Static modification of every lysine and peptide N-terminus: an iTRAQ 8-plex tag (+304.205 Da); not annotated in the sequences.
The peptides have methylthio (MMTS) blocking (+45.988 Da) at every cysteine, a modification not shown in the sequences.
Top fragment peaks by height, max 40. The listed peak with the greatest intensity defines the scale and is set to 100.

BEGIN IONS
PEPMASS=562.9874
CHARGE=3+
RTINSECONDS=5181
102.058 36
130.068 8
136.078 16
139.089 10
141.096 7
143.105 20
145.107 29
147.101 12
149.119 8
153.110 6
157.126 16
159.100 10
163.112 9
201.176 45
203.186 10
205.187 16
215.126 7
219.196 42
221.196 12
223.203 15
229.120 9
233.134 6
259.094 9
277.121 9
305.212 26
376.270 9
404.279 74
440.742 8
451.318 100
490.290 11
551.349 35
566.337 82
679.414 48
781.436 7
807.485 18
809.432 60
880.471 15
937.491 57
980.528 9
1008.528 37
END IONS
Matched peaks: y1 = 451.318 | y2 = 566.337 | y5 = 807.485 | b1 = 404.279 | b2 = 551.349 | b4 = 809.432 | b5 = 880.471 | b6 = 937.491 | b7 = 1008.528 | a4 = 781.436 | a7 = 980.528 | int EE = 259.094 | intact tag = 305.212
Rank 1: VFEEAGALDK (99%)
PTMs: only the fixed ones | Calculated monoisotopic mass: 1685.9450 Da | Bond coverage: 8 of 9 | Order not fixed by the main ion series: none

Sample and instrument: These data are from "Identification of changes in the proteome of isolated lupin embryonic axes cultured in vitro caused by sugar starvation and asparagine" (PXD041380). The study's record names Lupinus albus and Lupinus mutabilis. Protease: trypsin. Instrument of acquisition: Q Exactive.